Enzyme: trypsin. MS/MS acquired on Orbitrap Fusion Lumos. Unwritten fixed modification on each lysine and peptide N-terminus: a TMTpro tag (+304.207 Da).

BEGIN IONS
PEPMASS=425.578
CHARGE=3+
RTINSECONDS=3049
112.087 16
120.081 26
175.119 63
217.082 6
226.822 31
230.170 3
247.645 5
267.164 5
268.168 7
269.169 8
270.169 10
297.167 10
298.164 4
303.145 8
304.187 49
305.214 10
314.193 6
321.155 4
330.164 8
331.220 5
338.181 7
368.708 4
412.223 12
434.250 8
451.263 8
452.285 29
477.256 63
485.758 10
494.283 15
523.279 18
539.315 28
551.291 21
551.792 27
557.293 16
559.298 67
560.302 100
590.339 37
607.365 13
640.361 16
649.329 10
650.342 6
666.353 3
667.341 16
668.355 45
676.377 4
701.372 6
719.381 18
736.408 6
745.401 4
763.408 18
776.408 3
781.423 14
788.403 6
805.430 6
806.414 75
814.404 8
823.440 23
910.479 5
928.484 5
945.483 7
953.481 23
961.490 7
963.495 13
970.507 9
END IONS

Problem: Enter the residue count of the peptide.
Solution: The peptide has 7 residues.

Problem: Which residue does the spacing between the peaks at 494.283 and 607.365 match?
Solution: A difference of 113.082 is observed; it matches leucine or isoleucine (L/I), residue mass 113.084.

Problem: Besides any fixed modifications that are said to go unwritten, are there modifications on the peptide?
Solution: No, none.

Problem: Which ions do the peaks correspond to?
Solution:
175.119: y1 +R
331.220: y2 +R
494.283: y3 +Y
247.645: y3(2+)
607.365: y4 +I
304.187: y4(2+)
736.408: y5 +E
368.708: y5(2+)
823.440: y6 +S
412.223: y6(2+)
452.285: b1 +F
539.315: b2 +S
668.355: b3 +E
314.193: y2-17
477.256: y3-17
590.339: y4-17
719.381: y5-17
805.430: y6-18
806.414: y6-17
650.342: b3-18
640.361: a3
217.082: int SE
330.164: int SEI
112.087: immonium R-17
120.081: immonium F
305.214: tag ion

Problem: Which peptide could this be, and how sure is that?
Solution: FSEIYRR (confident)

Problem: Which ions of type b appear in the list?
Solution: b1, b2 and b3.

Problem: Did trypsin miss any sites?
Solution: 1, located after R6.